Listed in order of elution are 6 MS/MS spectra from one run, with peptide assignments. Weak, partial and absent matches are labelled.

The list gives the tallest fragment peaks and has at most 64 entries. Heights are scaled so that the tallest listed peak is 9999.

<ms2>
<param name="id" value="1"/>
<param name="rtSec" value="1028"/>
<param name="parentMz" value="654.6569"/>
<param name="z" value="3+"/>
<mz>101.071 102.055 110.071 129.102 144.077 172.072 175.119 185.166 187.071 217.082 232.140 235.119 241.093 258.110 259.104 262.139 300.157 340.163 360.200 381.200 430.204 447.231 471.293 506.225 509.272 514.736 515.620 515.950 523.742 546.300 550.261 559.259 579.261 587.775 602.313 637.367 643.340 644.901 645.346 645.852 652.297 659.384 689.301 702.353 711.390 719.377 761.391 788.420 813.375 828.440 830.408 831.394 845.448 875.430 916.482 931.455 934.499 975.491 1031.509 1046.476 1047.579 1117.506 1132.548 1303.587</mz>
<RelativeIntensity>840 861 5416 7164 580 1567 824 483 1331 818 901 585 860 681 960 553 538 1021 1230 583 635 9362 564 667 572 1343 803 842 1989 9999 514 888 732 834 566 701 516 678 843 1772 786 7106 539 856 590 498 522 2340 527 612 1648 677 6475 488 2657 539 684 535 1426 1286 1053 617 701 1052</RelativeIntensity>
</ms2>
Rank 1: NGSVKDTQTDAGELVSQGR 0.99
Mods: none
Error: +2.0 ppm
Explained intensity: 69%
Source protein: Alpha-2-macroglobulin domain protein (Amuc_1565, B2ULJ9)
Measured neutral mass: 1960.949 Da
Order not fixed by the main ion series: N1-G2, V4-Q8
Matched peaks: y1 +R = 175.119, y2 +G = 232.140, y3 +Q = 360.200, y4 +S = 447.231, y5 +V = 546.300, y6 +L = 659.384, y7 +E = 788.420, y8 +G = 845.448, y9 +A = 916.482, y10 +D = 1031.509, y11 +T = 1132.548, b2 +NG = 172.072, b3 +S = 259.104, b8 = 830.408, b9 +T = 931.455, b10 +D = 1046.476, b10++ = 523.742, b11 +A = 1117.506, b11++ = 559.259, b12++ +G = 587.775, b13 +E = 1303.587, b13++ = 652.297, y4-NH3 = 430.204, b3-H2O = 241.093, b4-H2O = 340.163, b8-NH3 = 813.375, b10-H2O++ = 514.736, b11-H2O++ = 550.261, b12-NH3++ = 579.261, a2 = 144.077, int. DA = 187.071, int. DT = 217.082, int. AGE = 258.110, int. GEL = 300.157, immonium Q = 101.071, immonium E = 102.055

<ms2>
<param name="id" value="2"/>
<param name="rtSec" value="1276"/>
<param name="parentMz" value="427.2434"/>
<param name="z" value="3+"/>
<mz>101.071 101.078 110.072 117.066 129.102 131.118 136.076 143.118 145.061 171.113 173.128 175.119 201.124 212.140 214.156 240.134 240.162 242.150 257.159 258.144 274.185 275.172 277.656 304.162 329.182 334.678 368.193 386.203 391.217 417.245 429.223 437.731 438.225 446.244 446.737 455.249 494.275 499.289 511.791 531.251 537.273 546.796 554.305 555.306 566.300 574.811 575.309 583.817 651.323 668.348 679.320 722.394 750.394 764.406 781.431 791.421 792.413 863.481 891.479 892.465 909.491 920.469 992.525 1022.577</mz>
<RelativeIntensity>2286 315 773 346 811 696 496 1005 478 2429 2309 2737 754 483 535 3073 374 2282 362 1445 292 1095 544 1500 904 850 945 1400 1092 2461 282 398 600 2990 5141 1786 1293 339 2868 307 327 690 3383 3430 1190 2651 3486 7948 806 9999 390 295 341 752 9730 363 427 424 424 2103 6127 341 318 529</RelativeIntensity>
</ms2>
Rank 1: IGSLQINHLER 0.99
Mods: none
Error: +3.1 ppm
Explained intensity: 88%
Source protein: Uncharacterized protein (Amuc_2155, B2UPT5)
Measured neutral mass: 1278.708 Da
Order not fixed by the main ion series: none
Matched peaks: y1 +R = 175.119, y2 +E = 304.162, y3 +L = 417.245, y4 +H = 554.305, y4++ = 277.656, y5 +N = 668.348, y5++ = 334.678, y6 +I = 781.431, y6++ = 391.217, y7 +Q = 909.491, y7++ = 455.249, y8 +L = 1022.577, y8++ = 511.791, y9++ +S = 555.306, y10++ +G = 583.817, b2 +IG = 171.113, b3 +S = 258.144, b5 +LQ = 499.289, b8 +INH = 863.481, y4-NH3 = 537.273, y5-NH3 = 651.323, y6-NH3 = 764.406, y7-H2O = 891.479, y7-NH3 = 892.465, y7-H2O++ = 446.244, y7-NH3++ = 446.737, y9-NH3++ = 546.796, y10-H2O++ = 574.811, y10-NH3++ = 575.309, b3-H2O = 240.134, a2 = 143.118, int. GS-CO = 117.066, int. GS = 145.061, int. SL-CO = 173.128, int. SL = 201.124, int. LQ-CO = 214.156, int. LQ = 242.150, int. SLQ = 329.182, int. GSLQ = 386.203, immonium Q = 101.071, immonium H = 110.072

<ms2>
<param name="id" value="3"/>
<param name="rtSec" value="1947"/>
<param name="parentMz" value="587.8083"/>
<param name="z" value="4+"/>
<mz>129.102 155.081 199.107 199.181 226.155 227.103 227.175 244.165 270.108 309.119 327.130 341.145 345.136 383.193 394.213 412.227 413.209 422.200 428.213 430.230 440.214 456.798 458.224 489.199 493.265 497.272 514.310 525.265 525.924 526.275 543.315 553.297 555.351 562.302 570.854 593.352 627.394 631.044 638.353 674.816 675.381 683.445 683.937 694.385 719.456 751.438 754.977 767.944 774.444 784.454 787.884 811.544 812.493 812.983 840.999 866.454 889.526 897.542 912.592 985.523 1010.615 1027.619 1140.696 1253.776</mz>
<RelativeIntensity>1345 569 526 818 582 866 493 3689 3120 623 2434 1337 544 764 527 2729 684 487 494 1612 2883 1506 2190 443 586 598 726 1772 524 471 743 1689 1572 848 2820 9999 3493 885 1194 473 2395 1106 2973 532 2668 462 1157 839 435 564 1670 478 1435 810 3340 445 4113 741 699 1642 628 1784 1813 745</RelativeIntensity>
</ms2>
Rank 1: KYGVNIVPEFDTPGHALSFTR 0.90
Mods: none
Error: +3.4 ppm
Explained intensity: 9%
Source protein: Beta-hexosaminidase Amuc_2136 (Amuc_2136, B2UPR7)
Measured neutral mass: 2347.204 Da
Order not fixed by the main ion series: K1-N5, P8-T12, P13-H15, A16-R21
Matched peaks: y6 = 694.385, y9 +PGH = 985.523, y9++ = 493.265, y14++ = 787.884, b5 = 562.302, b6 +I = 675.381, b7 +V = 774.444
Likely also present: EGTGILPGDAALIIDTKKPTLPK (4+), giving y2 = 244.165, b5 = 458.224, y5 = 555.351, y6 = 683.445, y7 = 811.544, y8 = 912.592, y9 = 1027.619, y10 = 1140.696, y11 = 1253.776

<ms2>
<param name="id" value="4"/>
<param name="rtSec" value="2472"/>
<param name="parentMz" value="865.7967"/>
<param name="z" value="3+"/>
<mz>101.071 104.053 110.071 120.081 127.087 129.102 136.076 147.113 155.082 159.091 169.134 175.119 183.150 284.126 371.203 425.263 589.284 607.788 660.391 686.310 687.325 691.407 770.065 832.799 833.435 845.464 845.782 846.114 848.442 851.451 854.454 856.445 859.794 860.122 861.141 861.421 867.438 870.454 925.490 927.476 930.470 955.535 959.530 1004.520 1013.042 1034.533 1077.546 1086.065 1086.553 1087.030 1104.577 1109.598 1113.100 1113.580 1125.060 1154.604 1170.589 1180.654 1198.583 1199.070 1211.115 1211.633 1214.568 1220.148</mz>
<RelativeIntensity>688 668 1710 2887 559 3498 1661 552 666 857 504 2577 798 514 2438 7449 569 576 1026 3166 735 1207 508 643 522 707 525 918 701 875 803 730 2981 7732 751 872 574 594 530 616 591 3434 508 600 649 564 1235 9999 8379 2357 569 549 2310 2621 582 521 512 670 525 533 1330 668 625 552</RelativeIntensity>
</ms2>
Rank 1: RVDAEDGTLQEAIAFRVIADHLR 0.90
Mods: none
Error: +4.5 ppm
Explained intensity: 59%
Source protein: Alanine--tRNA ligase (alaS, B2UKT4)
Measured neutral mass: 2594.368 Da
Order not fixed by the main ion series: A4-E5, G7-E11, A12-D20
Matched peaks: y1 +R = 175.119, y3 +HL = 425.263, y12++ = 691.407, y17++ = 955.535, y18++ +D = 1013.042, y20++ +AE = 1113.100, y21++ +D = 1170.589, y22++ +V = 1220.148, b3 +RVD = 371.203, b6 +AED = 686.310, b11 = 1214.568, b11++ = 607.788, b20++ = 1086.065, b21++ +H = 1154.604, b22++ +L = 1211.115, y10-NH3 = 1180.654, y18-NH3++ = 1004.520, y20-NH3++ = 1104.577, y22-NH3++ = 1211.633, b2-NH3++ = 120.081, b17-H2O++ = 927.476, b20-NH3++ = 1077.546, parent-H2O+++ = 859.794, parent-NH3+++ = 860.122, immonium Q = 101.071, immonium H = 110.071

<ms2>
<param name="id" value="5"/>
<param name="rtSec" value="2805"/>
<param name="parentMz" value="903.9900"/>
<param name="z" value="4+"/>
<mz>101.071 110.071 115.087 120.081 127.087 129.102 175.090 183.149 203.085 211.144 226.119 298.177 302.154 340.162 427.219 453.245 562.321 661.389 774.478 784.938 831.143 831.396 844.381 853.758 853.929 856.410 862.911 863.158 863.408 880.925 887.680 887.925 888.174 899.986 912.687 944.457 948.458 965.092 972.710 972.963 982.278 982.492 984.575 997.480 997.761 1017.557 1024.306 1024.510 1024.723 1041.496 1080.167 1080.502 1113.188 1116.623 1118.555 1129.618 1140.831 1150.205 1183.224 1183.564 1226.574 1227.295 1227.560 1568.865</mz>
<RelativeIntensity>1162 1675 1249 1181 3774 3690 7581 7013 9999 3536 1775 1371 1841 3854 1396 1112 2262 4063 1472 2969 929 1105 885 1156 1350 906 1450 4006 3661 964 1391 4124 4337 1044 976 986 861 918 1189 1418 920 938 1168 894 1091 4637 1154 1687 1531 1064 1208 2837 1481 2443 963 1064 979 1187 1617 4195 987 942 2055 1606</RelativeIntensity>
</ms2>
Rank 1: KAASGDQDALSQLAFIKVDWLKENPANVIETLK 0.60
Measured neutral mass: 3611.931 Da
Matched peaks: y9 = 984.575, b9 = 844.381, y1-H2O = 129.102, b3-H2O++ = 127.087, immonium Q = 101.071, immonium F = 120.081

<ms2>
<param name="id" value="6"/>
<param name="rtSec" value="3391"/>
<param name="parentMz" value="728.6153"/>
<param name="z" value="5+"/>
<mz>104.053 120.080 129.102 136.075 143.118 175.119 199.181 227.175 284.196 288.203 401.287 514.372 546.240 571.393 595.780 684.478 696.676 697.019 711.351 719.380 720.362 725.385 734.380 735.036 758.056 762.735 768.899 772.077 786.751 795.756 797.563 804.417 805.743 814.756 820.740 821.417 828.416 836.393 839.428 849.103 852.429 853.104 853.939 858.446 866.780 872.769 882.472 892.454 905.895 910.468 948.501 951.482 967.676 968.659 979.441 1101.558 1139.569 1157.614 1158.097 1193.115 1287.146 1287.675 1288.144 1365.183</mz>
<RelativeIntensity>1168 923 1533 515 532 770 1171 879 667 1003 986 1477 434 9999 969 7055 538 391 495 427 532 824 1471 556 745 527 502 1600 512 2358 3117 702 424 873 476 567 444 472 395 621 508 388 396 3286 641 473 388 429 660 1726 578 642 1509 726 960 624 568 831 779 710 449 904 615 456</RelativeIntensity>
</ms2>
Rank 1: KFHEAGEEYVKEKPTQSVLIAMGVGLLIGLLIR 0.99
Mods: none
Error: +3.6 ppm
Explained intensity: 69%
Source protein: DUF883 domain-containing protein (Amuc_0162, B2ULW2)
Measured neutral mass: 3638.040 Da
Order not fixed by the main ion series: K1-Y9, K11-Q16, S17-V18
Matched peaks: y1 +R = 175.119, y2 +I = 288.203, y3 +L = 401.287, y4 +L = 514.372, y5 +G = 571.393, y6 +I = 684.478, y7 +L = 797.563, y9 +GL = 967.676, b9++ = 546.240, b10++ +V = 595.780, b16++ = 951.482, b18+++ +SV = 696.676, b19+++ +L = 734.380, b20++ +I = 1157.614, b20+++ = 772.077, b21++ +A = 1193.115, b21+++ = 795.756, b22+++ +M = 839.428, b23++ +G = 1287.146, b23+++ = 858.446, b25++ +VG = 1365.183, b25+++ = 910.468, b14-NH3++ = 828.416, int. LI-CO = 199.181, int. LI = 227.175, int. GLL = 284.196, immonium M = 104.053, immonium F = 120.080, immonium Y = 136.075

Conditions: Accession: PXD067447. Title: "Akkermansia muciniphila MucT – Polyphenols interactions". Sampled organism(s): Akkermansia muciniphila ATCC BAA-835. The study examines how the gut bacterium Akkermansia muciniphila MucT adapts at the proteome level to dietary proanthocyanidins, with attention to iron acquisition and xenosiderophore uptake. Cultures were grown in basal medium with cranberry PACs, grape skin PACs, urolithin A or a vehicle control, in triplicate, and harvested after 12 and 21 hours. Conditions of this sample: strain: MucT (ATCC BAA-835); material: cells; medium: basal medium; treatment: vehicle control; time: 21 h. Digestion protease: trypsin. Instrument: Orbitrap Exploris 480, HCD.